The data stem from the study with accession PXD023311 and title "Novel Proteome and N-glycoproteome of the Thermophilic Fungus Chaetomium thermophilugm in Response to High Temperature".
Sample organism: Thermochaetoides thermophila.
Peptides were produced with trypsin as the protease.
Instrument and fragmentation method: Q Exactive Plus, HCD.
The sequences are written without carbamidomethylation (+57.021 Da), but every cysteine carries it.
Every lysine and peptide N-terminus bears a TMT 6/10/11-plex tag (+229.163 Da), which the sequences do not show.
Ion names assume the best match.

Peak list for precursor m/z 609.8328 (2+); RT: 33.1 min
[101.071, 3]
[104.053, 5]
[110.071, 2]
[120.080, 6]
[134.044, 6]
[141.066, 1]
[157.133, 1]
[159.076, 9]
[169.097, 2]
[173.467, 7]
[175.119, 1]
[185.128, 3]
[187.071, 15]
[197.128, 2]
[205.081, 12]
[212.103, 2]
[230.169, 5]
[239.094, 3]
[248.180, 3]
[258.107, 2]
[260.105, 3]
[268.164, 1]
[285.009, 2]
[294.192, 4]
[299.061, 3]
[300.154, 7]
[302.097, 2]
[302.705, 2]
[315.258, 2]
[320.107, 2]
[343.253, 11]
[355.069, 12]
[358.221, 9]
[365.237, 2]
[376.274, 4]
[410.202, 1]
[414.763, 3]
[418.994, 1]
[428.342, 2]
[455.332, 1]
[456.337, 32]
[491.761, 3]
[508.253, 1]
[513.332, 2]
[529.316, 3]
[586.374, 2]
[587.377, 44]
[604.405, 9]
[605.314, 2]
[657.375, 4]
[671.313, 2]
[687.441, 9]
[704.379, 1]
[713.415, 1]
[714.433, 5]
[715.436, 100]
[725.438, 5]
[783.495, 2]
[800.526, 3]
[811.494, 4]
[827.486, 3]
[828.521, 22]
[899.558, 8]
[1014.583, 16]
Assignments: 101.071 = imm Q | 104.053 = imm M | 134.044 = y1 | 157.133 = int(LA-CO) | 185.128 = int(LA) | 187.071 = y2-H2O | 205.081 = y2 | 230.169 = tag ion | 258.107 = int(ADA) | 260.105 = int(MQ) | 300.154 = int(LAD) | 302.097 = y3-H2O | 315.258 = a1 | 320.107 = y3 | 343.253 = b1 | 428.342 = a2 | 456.337 = b2 | 587.377 = b3 | 687.441 = a4 | 715.436 = b4 | 800.526 = a5 | 811.494 = b5-NH3 | 828.521 = b5 | 899.558 = b6 | 1014.583 = b7
Proposed peptide: LIMQLADAD (very high, 99%)
Formula: C50[13C]4H92N11[15N]O17S
Calculated monoisotopic mass: 1217.6529 Da
Mass error: -1.5 ppm
Matched intensity: 71%
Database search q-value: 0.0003
From protein: non-specific serine/threonine protein kinase (CTHT_0051200, G0SDB6)
Protein positions: 1116-1124
Taxon: Chaetomium thermophilum
Neutral mass: 1217.651 Da